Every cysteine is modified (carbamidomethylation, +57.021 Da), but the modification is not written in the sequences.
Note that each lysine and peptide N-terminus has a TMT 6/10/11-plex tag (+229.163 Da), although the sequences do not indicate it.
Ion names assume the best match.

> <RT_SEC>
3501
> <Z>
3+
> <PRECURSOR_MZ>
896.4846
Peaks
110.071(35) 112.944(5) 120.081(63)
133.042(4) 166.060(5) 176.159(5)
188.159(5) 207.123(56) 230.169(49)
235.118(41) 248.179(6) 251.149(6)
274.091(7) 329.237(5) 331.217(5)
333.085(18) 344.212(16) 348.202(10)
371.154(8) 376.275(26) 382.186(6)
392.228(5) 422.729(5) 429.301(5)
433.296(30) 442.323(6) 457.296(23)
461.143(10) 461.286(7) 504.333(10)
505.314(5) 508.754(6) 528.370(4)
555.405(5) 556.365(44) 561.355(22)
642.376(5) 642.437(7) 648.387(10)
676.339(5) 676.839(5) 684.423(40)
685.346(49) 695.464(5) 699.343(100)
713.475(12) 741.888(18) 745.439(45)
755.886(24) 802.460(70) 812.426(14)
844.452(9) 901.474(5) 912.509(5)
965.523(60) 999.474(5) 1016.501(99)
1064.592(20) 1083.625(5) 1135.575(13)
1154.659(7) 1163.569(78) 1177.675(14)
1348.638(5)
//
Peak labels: {"376.275": "y1", "433.296": "y2", "504.333": "y3", "561.355": "y4", "648.387": "y5", "745.439": "y6", "802.460": "y7", "965.523": "y8", "1064.592": "y9", "1177.675": "y10", "344.212": "b1", "457.296": "b2", "556.365": "b3", "684.423": "b4", "844.452": "b5", "901.474": "b6", "1016.501": "b7", "1163.569": "b8", "699.343": "b10^2", "755.886": "b11^2", "812.426": "b12^2", "999.474": "b7-17", "429.301": "a2", "528.370": "a3", "1135.575": "a8", "207.123": "internal PH-28", "235.118": "internal PH", "251.149": "internal HL", "333.085": "internal CGD", "348.202": "internal PHL", "382.186": "internal FPH", "461.143": "internal QCGD", "461.286": "internal PHLL", "110.071": "H immonium", "120.081": "F immonium", "133.042": "C(cam) immonium", "230.169": "tag ion"}
Leading candidate: NLVQCGDFPHLLVYGPSGAGK (99%)
Mods: only the fixed ones
Calculated mass: 2686.4307 Da
Precursor mass error: +0.5 ppm
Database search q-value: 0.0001
Protein: Replication factor C subunit 3 (RFC3, P40938)
Species: Homo sapiens
Order not shown by the fragments: P9-H10

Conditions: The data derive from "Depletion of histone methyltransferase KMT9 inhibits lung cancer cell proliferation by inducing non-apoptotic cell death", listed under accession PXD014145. Organism(s): Homo sapiens. The sample: strain: A549; material: cells; time: 3 days after transfection; medium: DMEM with 10% fetal calf serum; mixed conditions: siControl and siKMT9alpha knock-down, 4 replicates each. Enzyme used for proteolysis: trypsin. Setup: Q Exactive, HCD.